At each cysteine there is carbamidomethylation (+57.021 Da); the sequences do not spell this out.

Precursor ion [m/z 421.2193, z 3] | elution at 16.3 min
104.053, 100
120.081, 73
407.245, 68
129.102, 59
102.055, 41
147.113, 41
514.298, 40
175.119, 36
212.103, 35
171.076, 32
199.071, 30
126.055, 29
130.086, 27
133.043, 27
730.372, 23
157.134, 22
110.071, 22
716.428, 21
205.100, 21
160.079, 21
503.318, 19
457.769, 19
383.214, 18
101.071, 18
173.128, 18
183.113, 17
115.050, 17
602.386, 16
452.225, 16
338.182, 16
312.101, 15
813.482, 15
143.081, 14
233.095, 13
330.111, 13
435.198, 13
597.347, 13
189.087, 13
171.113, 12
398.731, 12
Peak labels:
| m/z | ion |
|---|---|
| 147.113 | y1 |
| 503.318 | y4 |
| 602.386 | y5 |
| 716.428 | y6 |
| 813.482 | y7 |
| 407.245 | y7²⁺ |
| 457.769 | y8²⁺ |
| 129.102 | y1-H2O |
| 130.086 | y1-NH3 |
| 398.731 | y7-NH3²⁺ |
| 199.071 | b2-H2O |
| 330.111 | b3-H2O |
| 102.055 | a1 |
| 189.087 | a2 |
| 205.100 | MT-CO internal |
| 212.103 | PN internal |
| 233.095 | MT internal |
| 104.053 | imm M |
Sequence: ESMTPNVDKIK - 99%
PTMs: none; Molecular formula: C53H92N14O19S; Calculated monoisotopic mass: 1260.6384 Da; Mass error: -1.8 ppm; Protein match: Bacterial extracellular solute-binding protein (VSAL_II0445, B6ER69); Taxon: Aliivibrio salmonicida; Measured neutral mass: 1260.636 Da; Termini: one end was not made by the enzyme; Order taken from the database: E1-M3, D8-I10

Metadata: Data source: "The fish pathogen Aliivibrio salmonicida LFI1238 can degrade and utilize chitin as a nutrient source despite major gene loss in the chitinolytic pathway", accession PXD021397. Material from Aliivibrio salmonicida LFI1238 was analysed. Conditions of this sample: strain: LFI1238; medium: minimal medium with 1% beta-chitin as sole carbon source; time: mid-exponential phase. Proteolytic enzyme: trypsin. Recorded with HCD fragmentation (instrument: Q Exactive).